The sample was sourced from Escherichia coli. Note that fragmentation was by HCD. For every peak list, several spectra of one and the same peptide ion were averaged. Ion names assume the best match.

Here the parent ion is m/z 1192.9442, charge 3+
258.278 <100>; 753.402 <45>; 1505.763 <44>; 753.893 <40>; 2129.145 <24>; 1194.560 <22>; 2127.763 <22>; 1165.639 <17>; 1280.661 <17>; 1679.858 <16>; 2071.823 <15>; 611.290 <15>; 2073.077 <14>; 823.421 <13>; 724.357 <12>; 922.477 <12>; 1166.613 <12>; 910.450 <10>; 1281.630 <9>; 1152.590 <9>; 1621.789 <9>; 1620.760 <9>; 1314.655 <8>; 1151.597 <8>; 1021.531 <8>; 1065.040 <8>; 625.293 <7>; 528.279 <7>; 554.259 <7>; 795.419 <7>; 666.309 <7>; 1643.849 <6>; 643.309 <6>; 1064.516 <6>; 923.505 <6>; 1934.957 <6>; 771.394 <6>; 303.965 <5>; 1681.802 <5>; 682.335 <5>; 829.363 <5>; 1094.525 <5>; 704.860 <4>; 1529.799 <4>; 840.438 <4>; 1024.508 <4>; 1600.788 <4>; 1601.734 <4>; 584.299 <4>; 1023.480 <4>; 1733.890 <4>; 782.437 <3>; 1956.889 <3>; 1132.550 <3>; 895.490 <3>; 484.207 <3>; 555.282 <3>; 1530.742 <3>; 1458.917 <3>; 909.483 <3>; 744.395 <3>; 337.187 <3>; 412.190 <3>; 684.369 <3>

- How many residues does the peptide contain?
  The peptide has 33 residues.

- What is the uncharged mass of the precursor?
  Using (m/z − 1.00728) × 3, the mass is 3575.811 Da.

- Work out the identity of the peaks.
  337.19  b3-H2O+
554.26  y4+
584.30  PKDGSV internal
611.29  y5+
682.34  b7+
704.86  y13++
724.36  y6+
744.40  y14-H2O++
753.40  y14++
753.89  y14++ isotope
795.42  b8+
823.42  y7+
910.45  b9+
922.48  y8+
1021.53  y9+
1024.51  y19++
1151.60  b11+
1152.59  b11+ isotope
1165.64  y11+
1280.66  y12+
1314.66  b12+
1505.76  y14+
1529.80  b14+
1620.76  y15+
1621.79  y15+ isotope
1733.89  y16+
1934.96  y18+

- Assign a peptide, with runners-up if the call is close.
  KPEGQAALDQLYSQLSNLDPKDGSVVVLGYTDR, confident

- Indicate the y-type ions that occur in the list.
  y4, y5, y6, y7, y8, y9, y11, y12, y13, y14, y15, y16, y18 and y19.

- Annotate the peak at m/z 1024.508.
  m/z 1024.508 is identified as y19++, representing the last 19 residues (LSNLDPKDGSVVVLGYTDR), charge 2+.

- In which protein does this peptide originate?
  Outer membrane protein A (ompA, P0A910), residues 231 to 263.